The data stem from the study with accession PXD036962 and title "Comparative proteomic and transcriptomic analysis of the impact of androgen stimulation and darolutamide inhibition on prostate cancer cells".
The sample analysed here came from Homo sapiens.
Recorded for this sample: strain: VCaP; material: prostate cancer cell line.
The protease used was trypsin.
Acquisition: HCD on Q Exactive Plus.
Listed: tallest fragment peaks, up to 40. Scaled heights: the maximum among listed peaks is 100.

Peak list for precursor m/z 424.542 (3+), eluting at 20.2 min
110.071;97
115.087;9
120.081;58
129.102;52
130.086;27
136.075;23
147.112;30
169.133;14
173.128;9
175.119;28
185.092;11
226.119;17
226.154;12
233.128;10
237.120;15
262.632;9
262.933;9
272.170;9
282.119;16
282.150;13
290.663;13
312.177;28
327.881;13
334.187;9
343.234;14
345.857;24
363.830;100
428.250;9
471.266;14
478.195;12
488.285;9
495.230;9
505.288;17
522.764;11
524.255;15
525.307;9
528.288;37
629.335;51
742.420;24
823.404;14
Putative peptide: TM[Oxidation]SGHLTGPQAR [0.90]
Share of listed intensity explained: 31%
Assigned peaks:
110.071: H immonium
629.335: y6
528.288: y5
175.119: y1
742.420: y7
282.119: internal SGH
471.266: y4
185.092: b2-CH4SO